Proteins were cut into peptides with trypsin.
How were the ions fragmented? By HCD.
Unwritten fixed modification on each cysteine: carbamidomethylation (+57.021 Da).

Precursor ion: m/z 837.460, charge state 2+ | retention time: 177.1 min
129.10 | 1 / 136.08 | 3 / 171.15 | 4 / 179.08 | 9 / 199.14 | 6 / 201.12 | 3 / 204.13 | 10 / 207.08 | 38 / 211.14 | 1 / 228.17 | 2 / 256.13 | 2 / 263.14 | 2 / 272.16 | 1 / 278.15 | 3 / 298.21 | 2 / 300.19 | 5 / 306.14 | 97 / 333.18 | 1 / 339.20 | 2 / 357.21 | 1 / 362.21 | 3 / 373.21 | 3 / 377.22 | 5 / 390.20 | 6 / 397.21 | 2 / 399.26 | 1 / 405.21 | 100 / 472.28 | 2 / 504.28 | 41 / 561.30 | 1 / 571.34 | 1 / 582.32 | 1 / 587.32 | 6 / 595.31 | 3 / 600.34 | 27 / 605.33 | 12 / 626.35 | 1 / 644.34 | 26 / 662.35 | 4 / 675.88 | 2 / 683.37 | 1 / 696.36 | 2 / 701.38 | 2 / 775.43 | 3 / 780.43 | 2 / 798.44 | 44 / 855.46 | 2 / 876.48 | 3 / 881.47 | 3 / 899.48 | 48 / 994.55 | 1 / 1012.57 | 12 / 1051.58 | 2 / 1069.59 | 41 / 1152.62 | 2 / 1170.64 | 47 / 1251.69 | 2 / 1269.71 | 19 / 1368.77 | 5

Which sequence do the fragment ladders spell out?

Converting the precursor at m/z 837.460 (2+) to neutral mass gives 1672.905 Da.

y series, read from the C-terminus, starting from water plus a proton (19.018):
y2 204.13: +185.11 = a gap, perhaps G + K
y3 333.18: +129.05 = E
y4 390.20: +57.02 = G
y6 600.34: +210.14 = a gap, perhaps L/I + P
y7 701.38: +101.04 = T
y8 798.44: +97.06 = P
y9 899.48: +101.04 = T
y10 1012.57: +113.09 = L/I
y11 1069.59: +57.02 = G
y12 1170.64: +101.05 = T
y13 1269.71: +99.07 = V
y14 1368.77: +99.06 = V
Delta (MH+ - last y): 305.14 = an unread stretch

Reading the b ions from the N-terminus, with a proton (1.007) as the start:
b1 207.08: +206.07 = Y with the terminal +43.01
b2 306.14: +99.06 = V
b3 405.21: +99.07 = V
b4 504.28: +99.07 = V
b5 605.33: +101.05 = T
b6 662.35: +57.02 = G
b7 775.43: +113.08 = L/I
b8 876.48: +101.05 = T

These steps get as far as (carb)-YVVVTGLTPT[gap 210.14]GE[gap 185.11], leaving the gaps open. Mass does not tell L from I, so L stands for either.

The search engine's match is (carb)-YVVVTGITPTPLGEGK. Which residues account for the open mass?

PL weighs 210.137, for the gap of 210.14.
GK weighs 185.116, for the gap of 185.11.
The peptide's calculated mass is 1672.904 Da.

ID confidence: confident
Peak identities: 204.13 [y2] | 333.18 [y3] | 390.20 [y4] | 600.34 [y6] | 701.38 [y7] | 798.44 [y8] | 899.48 [y9] | 1012.57 [y10] | 1069.59 [y11] | 1170.64 [y12] | 1269.71 [y13] | 1368.77 [y14] | 207.08 [b1] | 306.14 [b2] | 405.21 [b3] | 504.28 [b4] | 605.33 [b5] | 662.35 [b6] | 775.43 [b7] | 876.48 [b8] | 129.10 [y1-H2O] | 582.32 [y6-H2O] | 683.37 [y7-H2O] | 780.43 [y8-H2O] | 881.47 [y9-H2O] | 994.55 [y10-H2O] | 1051.58 [y11-H2O] | 1152.62 [y12-H2O] | 1251.69 [y13-H2O] | 626.35 [y13-H2O^2] | 675.88 [y14-H2O^2] | 587.32 [b5-H2O] | 644.34 [b6-H2O] | 179.08 [a1] | 278.15 [a2] | 377.22 [a3] | 171.15 [internal VV-CO] | 199.14 [internal VV] | 201.12 [internal VT] | 211.14 [internal PL] | 272.16 [internal TGI] | 298.21 [internal VVV] | 300.19 [internal VVT] | 357.21 [internal VVTG] | 373.21 [internal TGIT] | 397.21 [internal TPTP] | 399.26 [internal VVVT] | 595.31 [internal PTPLGE] | 136.08 [Y immonium]